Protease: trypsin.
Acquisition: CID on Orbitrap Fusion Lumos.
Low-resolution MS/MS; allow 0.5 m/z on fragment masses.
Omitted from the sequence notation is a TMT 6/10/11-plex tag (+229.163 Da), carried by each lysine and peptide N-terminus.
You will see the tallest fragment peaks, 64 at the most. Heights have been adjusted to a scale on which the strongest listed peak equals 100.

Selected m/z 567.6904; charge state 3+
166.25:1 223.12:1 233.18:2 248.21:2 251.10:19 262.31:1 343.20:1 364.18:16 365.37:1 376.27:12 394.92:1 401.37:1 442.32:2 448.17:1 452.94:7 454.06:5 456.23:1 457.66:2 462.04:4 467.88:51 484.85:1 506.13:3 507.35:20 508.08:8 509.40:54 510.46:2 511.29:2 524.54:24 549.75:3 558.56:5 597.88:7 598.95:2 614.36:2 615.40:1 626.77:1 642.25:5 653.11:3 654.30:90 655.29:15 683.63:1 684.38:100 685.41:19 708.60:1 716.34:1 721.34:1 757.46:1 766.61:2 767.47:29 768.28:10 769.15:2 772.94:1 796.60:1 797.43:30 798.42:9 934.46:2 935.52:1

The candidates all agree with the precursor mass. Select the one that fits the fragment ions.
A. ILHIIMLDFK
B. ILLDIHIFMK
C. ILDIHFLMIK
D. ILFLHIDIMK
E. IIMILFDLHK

B, peptide ILLDIHIFMK.

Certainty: 0.99
Identified fragments:
- y1, 376.27
- y2, 507.35
- y3, 654.30
- y4, 767.47
- y5^2, 452.94
- y6^2, 509.40
- b4, 684.38
- b5, 797.43
- b6, 934.46
- b6^2, 467.88
- b7^2, 524.54
- b8^2, 597.88
- y8-H2O^2, 614.36
- y3 isotope, 655.29
- b4 isotope, 685.41
- y4 isotope, 768.28
- b5 isotope, 798.42
- b6 isotope, 935.52